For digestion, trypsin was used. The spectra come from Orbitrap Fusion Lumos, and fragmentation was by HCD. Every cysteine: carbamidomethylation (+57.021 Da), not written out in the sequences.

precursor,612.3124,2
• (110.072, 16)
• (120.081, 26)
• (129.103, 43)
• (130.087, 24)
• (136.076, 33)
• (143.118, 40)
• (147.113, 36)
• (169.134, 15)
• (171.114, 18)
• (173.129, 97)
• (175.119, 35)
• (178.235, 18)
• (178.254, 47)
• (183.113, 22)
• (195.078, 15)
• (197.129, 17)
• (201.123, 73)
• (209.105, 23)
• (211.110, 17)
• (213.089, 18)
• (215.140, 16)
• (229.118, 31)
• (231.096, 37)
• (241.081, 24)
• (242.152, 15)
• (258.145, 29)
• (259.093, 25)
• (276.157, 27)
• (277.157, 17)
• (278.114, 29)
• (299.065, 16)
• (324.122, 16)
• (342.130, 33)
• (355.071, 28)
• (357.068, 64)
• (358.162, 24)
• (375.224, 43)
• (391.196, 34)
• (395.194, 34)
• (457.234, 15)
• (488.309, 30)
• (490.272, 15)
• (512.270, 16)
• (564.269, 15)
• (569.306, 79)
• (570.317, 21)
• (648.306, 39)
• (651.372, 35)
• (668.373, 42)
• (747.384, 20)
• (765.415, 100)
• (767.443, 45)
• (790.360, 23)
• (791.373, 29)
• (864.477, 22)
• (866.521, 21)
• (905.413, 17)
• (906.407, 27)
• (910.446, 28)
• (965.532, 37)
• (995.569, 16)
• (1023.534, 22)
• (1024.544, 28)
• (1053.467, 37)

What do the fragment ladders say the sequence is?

The precursor ion (m/z 612.3124, charge 2+) has a neutral mass of 1222.610 Da.

y ladder as read from the C-terminus, with water plus a proton (19.018) as the base:
y1 147.113: +128.095 = K
y2 276.157: +129.044 = E
y3 375.224: +99.067 = V
y4 488.309: +113.085 = L/I
y5 651.372: +163.063 = Y
y6 765.415: +114.043 = N
y7 864.477: +99.062 = V
y8 965.532: +101.055 = T
Intact peptide (MH+) less the final y ion: 258.09 = a mass that would fit E + E

The steps fix {258.09}TVNYLVEK, where a mass stands for residues that they leave open. L = Leu or Ile.

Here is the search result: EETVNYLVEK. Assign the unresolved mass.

258.09 Da is EE, whose residues add up to 258.085.
Whole peptide: calculated 1222.608 Da, measured 1222.610.

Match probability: 99%
Peak labels:
129.103 → y1-H2O
130.087 → y1-NH3
136.076 → Imm-Y
147.113 → y1
231.096 → a2
241.081 → b2-H2O
258.145 → y2-H2O
259.093 → b2
276.157 → y2
342.130 → b3-H2O
375.224 → y3
391.196 → internal NYL
488.309 → y4
651.372 → y5
765.415 → y6
864.477 → y7
965.532 → y8